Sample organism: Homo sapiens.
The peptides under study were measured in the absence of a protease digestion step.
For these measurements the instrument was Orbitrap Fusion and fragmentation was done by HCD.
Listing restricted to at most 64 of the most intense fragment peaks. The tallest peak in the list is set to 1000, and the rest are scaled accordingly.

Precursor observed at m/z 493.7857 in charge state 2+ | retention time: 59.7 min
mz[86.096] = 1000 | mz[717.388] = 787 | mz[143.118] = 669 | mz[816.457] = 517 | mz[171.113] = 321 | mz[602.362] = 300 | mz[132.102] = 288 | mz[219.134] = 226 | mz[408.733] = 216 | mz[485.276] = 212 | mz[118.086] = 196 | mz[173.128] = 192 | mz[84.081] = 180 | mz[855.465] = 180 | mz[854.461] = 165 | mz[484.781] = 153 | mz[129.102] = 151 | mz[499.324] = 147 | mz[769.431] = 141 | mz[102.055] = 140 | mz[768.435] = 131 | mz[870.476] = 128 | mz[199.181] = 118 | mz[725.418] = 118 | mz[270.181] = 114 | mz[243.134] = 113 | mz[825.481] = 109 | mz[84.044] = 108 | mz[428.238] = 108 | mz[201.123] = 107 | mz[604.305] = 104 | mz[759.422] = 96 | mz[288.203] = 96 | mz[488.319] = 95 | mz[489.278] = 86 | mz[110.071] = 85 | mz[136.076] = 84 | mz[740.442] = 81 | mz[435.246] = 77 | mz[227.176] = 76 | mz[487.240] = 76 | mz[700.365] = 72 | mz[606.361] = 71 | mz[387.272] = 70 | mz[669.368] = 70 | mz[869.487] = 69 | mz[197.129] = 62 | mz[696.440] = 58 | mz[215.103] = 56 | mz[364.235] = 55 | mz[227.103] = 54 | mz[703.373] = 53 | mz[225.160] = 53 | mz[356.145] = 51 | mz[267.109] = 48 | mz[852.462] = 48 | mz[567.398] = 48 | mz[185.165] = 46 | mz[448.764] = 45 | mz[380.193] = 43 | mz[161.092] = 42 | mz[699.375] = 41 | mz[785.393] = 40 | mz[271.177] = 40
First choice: GLVDNTVRI (confidence 99%)
Molecular formula: C42H75N13O14
Explained intensity: 59%
Backbone bonds with an ion: 7 of 8
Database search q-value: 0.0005
Organism: Homo sapiens
Observed mass: 985.557 Da
Order taken from the database: G1-L2
Matched peaks: 132.10 -> y1; 288.20 -> y2; 387.27 -> y3; 488.32 -> y4; 602.36 -> y5; 717.39 -> y6; 816.46 -> y7; 408.73 -> y7^2+; 171.11 -> b2; 270.18 -> b3; 855.47 -> b8; 428.24 -> b8^2+; 271.18 -> y2-NH3; 700.37 -> y6-NH3; 143.12 -> a2; 484.78 -> p-H2O^2+; 485.28 -> p-NH3^2+; 173.13 -> internal TV-CO; 201.12 -> internal TV; 215.10 -> internal VD; 86.10 -> Imm-L/I